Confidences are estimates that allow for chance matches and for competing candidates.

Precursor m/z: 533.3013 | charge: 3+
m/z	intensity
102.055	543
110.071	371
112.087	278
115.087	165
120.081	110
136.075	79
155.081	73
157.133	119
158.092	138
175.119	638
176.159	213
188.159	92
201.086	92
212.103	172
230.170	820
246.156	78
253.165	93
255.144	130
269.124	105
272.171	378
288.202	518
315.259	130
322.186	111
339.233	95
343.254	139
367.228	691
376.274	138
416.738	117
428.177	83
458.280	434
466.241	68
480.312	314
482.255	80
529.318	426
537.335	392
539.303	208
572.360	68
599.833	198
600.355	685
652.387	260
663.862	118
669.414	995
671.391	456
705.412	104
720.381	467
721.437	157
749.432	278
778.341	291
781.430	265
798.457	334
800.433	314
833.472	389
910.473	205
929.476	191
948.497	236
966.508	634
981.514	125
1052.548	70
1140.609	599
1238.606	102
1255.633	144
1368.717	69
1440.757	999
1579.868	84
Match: (tmt)-IDAAAEELRQPR (near certain)
Modifications: a TMT 6/10/11-plex tag on the N-terminus | Formula: C65[13C]4H117N20[15N]O22 | Monoisotopic mass: 1596.8787 Da | Error: +2.1 ppm | Share of listed intensity explained: 54% | Cleavages seen: 10 of 11 | From protein: Beta-ureidopropionase (NEMVEDRAFT_v1g211696, A7SG03) | Location: 58-69 | Neutral mass: 1596.882 Da
Interpreted peaks:
y5: 669.414
tag ion: 230.170
b4: 600.355
y1: 175.119
y10: 1140.609
immonium E: 102.055
b5: 671.391
b2: 458.280
b3: 529.318
y2: 272.171
y6: 798.457
b6: 800.433
immonium R-NH3: 112.087
y6-NH3: 781.430
y5-NH3: 652.387
y4-NH3: 539.303
y7-NH3: 910.473
b9^2: 599.833
b7: 929.476
y11: 1255.633
b1: 343.254
y1-NH3: 158.092
y2-NH3: 255.144
a1: 315.259
y8-NH3: 981.514
b10^2: 663.862
y11-NH3: 1238.606
int AE: 201.086
y9-NH3: 1052.548
a4: 572.360

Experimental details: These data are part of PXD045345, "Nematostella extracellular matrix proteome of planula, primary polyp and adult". The sample material stems from Nematostella vectensis. Conditions of this sample: material: decellularized mesoglea (extracellular matrix). Cleavage enzyme: trypsin. Acquired on Q Exactive.